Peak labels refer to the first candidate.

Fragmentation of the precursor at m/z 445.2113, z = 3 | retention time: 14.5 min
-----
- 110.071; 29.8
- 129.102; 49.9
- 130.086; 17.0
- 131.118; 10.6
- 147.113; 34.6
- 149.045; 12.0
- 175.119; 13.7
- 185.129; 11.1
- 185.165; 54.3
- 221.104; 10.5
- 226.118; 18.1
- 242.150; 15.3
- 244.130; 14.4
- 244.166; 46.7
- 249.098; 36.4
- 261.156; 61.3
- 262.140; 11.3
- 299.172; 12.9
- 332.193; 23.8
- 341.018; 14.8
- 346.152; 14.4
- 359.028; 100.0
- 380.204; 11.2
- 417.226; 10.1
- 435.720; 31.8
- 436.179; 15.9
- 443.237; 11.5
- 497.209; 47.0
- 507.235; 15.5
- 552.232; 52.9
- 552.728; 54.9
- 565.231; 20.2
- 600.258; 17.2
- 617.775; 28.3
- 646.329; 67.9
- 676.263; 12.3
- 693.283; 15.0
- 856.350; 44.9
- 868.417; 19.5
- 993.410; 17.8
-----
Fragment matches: {"y1": 147.11, "y2": 262.14, "y3": 436.18, "y4": 565.23, "y5": 693.28, "y6": 856.35, "y7": 993.41, "y7++": 497.21, "y9++": 617.78, "y1-H2O": 129.10, "y1-NH3": 130.09, "y2-H2O": 244.13, "y5-NH3": 676.26, "y8-H2O++": 552.23, "y8-NH3++": 552.73, "a2": 185.17, "internal-LQ": 242.15, "imm(H)": 110.07}
Top candidate: VLQHYQEC(pam)DK
ID confidence: 99%
Molecular formula: C57H88N16O19S
Calculated mass: 1332.6132 Da
Mass error: -0.9 ppm
Bond coverage: 8 of 9
Protein match: Mitochondrial carrier homolog 2 (MTCH2, Q9N285)
Location: 91-100
Observed mass: 1332.612 Da
Order not shown by the fragments: L2-Q3

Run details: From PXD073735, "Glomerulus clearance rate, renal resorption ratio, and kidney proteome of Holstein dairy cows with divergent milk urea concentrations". The biological source of the sample is Bos taurus. Experimental condition: strain: German Holstein; material: kidney cortex and medulla; medium: total mixed ration, 15% crude protein. Cleaved with trypsin. The mass spectrometer used for acquisition was Q Exactive HF.